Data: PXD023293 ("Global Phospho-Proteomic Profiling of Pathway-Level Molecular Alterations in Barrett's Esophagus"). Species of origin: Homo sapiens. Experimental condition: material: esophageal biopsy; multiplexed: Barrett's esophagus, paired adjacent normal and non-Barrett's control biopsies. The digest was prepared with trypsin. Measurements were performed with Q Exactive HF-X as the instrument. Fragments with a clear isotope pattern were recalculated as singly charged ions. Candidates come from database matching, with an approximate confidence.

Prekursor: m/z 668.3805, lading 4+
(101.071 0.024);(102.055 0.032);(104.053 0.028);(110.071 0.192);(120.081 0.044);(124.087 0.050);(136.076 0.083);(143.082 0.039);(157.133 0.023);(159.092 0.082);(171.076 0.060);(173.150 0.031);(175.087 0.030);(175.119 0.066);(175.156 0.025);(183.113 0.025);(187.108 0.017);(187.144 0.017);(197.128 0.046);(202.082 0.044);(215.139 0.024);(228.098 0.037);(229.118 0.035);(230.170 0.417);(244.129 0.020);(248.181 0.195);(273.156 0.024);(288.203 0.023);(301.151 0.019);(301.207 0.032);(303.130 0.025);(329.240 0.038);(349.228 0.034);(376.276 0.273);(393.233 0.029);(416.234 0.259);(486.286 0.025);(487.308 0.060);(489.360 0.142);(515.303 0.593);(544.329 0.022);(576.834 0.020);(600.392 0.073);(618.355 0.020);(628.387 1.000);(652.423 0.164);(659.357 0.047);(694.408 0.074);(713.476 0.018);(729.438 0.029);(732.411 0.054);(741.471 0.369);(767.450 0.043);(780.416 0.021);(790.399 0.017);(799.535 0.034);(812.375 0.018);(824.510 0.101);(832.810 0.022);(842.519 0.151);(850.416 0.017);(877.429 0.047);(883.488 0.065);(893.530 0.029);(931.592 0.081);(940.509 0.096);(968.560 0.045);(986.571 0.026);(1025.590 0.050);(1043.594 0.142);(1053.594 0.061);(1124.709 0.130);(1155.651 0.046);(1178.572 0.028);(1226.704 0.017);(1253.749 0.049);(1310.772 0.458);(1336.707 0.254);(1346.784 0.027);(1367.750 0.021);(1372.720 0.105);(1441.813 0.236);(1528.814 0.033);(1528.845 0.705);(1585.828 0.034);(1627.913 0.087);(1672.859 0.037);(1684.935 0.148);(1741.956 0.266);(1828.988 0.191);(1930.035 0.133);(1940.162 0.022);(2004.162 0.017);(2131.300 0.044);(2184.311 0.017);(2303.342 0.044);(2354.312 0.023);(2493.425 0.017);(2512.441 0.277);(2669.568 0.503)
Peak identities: 102.055 Imm-E | 104.053 Imm-M | 136.076 Imm-Y | 187.108 int(VS) | 187.144 int(IT-28) | 197.128 int(IT-18) | 202.082 int(SGG) | 215.139 int(IT) | 230.170 tag ion | 244.129 int(GVS) | 301.151 int(SGGV) | 301.207 b1 | 303.130 int(TSGG) | 376.276 y1 | 416.234 b2 | 487.308 a3 | 489.360 y2 | 515.303 b3 | 544.329 int(GEK[TMT6plex]) | 600.392 a4 | 628.387 b4 | 652.423 y3 | 659.357 int(GEK[TMT6plex]D) | 713.476 a5 | 741.471 b5 | 767.450 y4 | 824.510 b6-18 | 842.519 b6 | 968.560 b8-18 | 986.571 b8 | 1025.590 b9-18 | 1043.594 b9 | 1124.709 y5 | 1253.749 y6 | 1310.772 y7 | 1441.813 y8 | 1528.845 y9 | 1627.913 y10 | 1684.935 y11 | 1741.956 y12 | 1828.988 y13 | 1930.035 y14
Suggested sequence: [TMT6plex]-ADVIITSGGVSMGEK[TMT6plex]DYLK[TMT6plex]
Confidence in the match: high
Modifications: a TMT 6/10/11-plex tag on the N-terminus, a TMT 6/10/11-plex tag on K15 and a TMT 6/10/11-plex tag on K19
Elemental formula: C110[13C]12H203N24[15N]3O36S
Theoretical neutral mass: 2669.4918 Da
Precursor mass error: +0.4 ppm
Explained intensity: 67%
Bond coverage: 18 of 18
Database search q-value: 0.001
Taxon: Homo sapiens
Measured neutral mass: 2669.493 Da
Residues whose order the peaks leave open: none